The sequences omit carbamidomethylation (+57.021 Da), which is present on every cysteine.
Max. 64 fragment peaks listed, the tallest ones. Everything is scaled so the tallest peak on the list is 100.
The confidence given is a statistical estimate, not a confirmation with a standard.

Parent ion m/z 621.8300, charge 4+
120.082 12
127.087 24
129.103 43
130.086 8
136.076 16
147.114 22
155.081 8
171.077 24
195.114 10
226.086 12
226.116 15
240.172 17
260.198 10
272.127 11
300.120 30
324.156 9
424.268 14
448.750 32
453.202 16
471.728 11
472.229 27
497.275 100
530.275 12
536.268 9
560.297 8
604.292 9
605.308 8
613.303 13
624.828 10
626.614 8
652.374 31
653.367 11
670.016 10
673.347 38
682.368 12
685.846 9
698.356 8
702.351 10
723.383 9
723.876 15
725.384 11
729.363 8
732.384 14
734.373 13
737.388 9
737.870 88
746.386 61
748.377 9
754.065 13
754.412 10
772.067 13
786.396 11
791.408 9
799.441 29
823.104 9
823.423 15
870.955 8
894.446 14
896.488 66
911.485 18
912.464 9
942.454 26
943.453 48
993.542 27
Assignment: K(carb)LRPGSGGDKPPEEPPFTYQLK [long shot, 30%] / (carb)-KLRPGSGGDKPPEEPPFTYQLK [long shot, 5%]
The fragments leave the site open.
Measured neutral mass: 2483.291 Da
Labelled peaks, taking the likeliest candidate:
120.082 12 F immonium
127.087 24 internal PG-CO
129.103 43 y1-H2O
130.086 8 y1-NH3
136.076 16 Y immonium
147.114 22 y1
155.081 8 internal PG
171.077 24 ?
195.114 10 internal PP
226.086 12 ?
226.116 15 ?
240.172 17 ?
260.198 10 y2
272.127 11 ?
300.120 30 ?
324.156 9 internal PPE
424.268 14 b3-NH3
448.750 32 y7++
453.202 16 internal PPEE
471.728 11 ?
472.229 27 ?
497.275 100 y8++
530.275 12 b15+++
536.268 9 ?
560.297 8 b11-NH3++
604.292 9 ?
605.308 8 ?
613.303 13 ?
624.828 10 ?
626.614 8 ?
652.374 31 y5
653.367 11 ?
670.016 10 ?
673.347 38 b13-NH3++
682.368 12 ?
685.846 9 ?
698.356 8 ?
702.351 10 ?
723.383 9 y12++
723.876 15 ?
725.384 11 ?
729.363 8 ?
732.384 14 ?
734.373 13 ?
737.388 9 b14-H2O++
737.870 88 b14-NH3++
746.386 61 b14++
748.377 9 ?
754.065 13 ?
754.412 10 ?
772.067 13 ?
786.396 11 b15-NH3++
791.408 9 ?
799.441 29 y6
823.104 9 ?
823.423 15 ?
870.955 8 ?
894.446 14 b9-NH3
896.488 66 y7
911.485 18 b9
912.464 9 ?
942.454 26 ?
943.453 48 ?
993.542 27 y8

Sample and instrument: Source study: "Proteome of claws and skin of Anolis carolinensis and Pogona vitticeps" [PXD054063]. Species listed for the study: Anolis carolinensis and Pogona vitticeps. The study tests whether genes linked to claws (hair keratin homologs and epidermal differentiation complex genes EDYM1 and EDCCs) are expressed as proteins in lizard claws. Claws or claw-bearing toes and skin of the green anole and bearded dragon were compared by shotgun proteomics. Recorded for this sample: material: back skin. Proteolytic enzyme: trypsin. Fragmentation was carried out by HCD, with Orbitrap Exploris 480 as the instrument.